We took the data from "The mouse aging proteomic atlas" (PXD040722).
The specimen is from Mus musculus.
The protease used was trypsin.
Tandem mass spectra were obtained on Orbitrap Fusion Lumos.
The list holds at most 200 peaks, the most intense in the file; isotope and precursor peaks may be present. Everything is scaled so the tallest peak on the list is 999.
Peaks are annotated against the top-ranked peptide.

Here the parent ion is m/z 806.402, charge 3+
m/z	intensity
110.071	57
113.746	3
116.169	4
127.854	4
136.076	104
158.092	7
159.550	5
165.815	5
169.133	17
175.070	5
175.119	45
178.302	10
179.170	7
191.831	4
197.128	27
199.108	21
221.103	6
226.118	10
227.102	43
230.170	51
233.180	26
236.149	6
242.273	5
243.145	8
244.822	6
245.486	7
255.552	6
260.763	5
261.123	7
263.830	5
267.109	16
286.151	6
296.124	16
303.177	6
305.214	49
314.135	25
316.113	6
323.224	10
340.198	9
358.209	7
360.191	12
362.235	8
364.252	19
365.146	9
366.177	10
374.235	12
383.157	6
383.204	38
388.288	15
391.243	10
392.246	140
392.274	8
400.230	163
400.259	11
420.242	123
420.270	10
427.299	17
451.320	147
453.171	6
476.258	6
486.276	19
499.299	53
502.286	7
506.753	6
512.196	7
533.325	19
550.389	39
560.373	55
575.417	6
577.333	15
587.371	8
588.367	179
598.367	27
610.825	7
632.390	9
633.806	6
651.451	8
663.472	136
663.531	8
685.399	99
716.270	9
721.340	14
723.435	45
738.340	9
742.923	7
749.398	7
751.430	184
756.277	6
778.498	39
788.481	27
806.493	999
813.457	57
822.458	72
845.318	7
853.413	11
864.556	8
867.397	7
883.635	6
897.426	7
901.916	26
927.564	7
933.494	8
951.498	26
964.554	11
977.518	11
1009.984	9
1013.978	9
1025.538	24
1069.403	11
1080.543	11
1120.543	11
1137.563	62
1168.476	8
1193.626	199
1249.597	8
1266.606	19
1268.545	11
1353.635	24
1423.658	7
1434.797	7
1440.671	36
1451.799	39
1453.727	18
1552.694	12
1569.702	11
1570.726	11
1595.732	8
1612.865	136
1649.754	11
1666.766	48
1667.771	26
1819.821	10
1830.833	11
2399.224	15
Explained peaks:
m/z 175.119: y1
m/z 303.177: y2
m/z 400.230: y3
m/z 499.299: y4
m/z 598.367: y5
m/z 685.399: y6
m/z 822.458: y7
m/z 951.498: y8
m/z 476.258: y8 2+
m/z 1080.543: y9
m/z 1137.563: y10
m/z 1266.606: y11
m/z 633.806: y11 2+
m/z 1353.635: y12
m/z 1440.671: y13
m/z 1569.702: y14
m/z 1666.766: y15
m/z 392.246: b1
m/z 588.367: b3
m/z 751.430: b4
m/z 977.518: b6
m/z 1595.732: b12
m/z 1819.821: b14
m/z 158.092: y1-NH3
m/z 286.151: y2-NH3
m/z 383.204: y3-NH3
m/z 933.494: y8-H2O
m/z 1120.543: y10-NH3
m/z 1552.694: y14-NH3
m/z 1649.754: y15-NH3
m/z 364.252: a1
m/z 560.373: a3
m/z 723.435: a4
m/z 169.133: int. PV-CO
m/z 175.070: int. SS
m/z 197.128: int. PV
m/z 199.108: int. PE-CO
m/z 226.118: int. PQ
m/z 227.102: int. PE
m/z 261.123: int. YP
m/z 267.109: int. EH
m/z 296.124: int. PES-H2O
m/z 314.135: int. PES
m/z 316.113: int. EGE
m/z 360.191: int. PVY
m/z 453.171: int. GEEH
m/z 110.071: imm H
m/z 136.076: imm Y
m/z 305.214: tag ion
m/z 1667.771: y15 13C
Likeliest peptide: (+304.21)-SPVYPESSEGEEHSVVPQR
Match confidence: 99%
Other possibilities: none found
Theoretical neutral mass: 2416.1831 Da
Share of listed intensity explained: 42%
Backbone bonds with an ion: 17 of 18
Protein's organism: Mus musculus
Measured neutral mass: 2416.184 Da
Order not shown by the fragments: P2-V3